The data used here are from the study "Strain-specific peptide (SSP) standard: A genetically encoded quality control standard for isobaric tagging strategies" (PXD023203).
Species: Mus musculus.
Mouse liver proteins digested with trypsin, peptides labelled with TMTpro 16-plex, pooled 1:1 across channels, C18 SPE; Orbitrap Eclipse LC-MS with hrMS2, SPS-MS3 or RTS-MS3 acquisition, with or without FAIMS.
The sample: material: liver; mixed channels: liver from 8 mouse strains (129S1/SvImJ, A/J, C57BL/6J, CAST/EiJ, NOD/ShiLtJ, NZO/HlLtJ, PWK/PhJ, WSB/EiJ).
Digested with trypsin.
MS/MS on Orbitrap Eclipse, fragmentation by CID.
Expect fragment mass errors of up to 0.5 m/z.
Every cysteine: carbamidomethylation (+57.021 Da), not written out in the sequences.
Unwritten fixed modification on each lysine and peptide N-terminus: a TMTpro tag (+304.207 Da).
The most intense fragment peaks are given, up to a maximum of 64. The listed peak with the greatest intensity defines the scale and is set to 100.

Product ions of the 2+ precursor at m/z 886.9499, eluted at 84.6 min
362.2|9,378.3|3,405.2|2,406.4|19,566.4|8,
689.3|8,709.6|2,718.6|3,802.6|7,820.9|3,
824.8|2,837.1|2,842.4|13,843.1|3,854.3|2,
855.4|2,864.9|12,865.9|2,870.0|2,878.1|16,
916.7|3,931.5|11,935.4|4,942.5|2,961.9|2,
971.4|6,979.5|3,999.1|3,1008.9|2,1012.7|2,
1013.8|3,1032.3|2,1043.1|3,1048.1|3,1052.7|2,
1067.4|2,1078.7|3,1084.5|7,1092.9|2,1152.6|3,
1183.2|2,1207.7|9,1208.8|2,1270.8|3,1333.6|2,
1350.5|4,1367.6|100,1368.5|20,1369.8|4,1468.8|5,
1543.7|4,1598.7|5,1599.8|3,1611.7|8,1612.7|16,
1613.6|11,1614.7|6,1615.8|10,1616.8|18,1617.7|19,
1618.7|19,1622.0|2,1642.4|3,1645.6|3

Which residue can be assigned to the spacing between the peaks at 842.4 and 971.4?
Measured gap 129.0 versus residue mass 129.0: a match to glutamate (E).

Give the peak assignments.
- a1+, 378.3
- b1+, 406.4
- y4+, 566.4
- b3+, 689.3
- b4+, 802.6
- y6+, 842.4
- precursor-H2O++, 878.1
- b5+, 931.5
- y7+, 971.4
- y8-NH3+, 1067.4
- b6+, 1078.7
- y8+, 1084.5
- b7+, 1207.7
- b7+ iso1, 1208.8
- y9+, 1270.8
- y10-NH3+, 1350.5
- y10+, 1367.6
- y10+ iso1, 1368.5
- b10+, 1598.7
- b10+ iso1, 1599.8

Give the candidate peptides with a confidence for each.
TPWIEFENNYR - near certain

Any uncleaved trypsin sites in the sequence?
Zero missed sites.

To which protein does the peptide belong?
Sulfotransferase 2A8 (Sult2a8, Q8BGL3), residues 75 to 85.

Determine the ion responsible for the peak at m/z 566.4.
The peak at m/z 566.4 comes from y4+, that is, the last 4 residues (NNYR), charge 1+.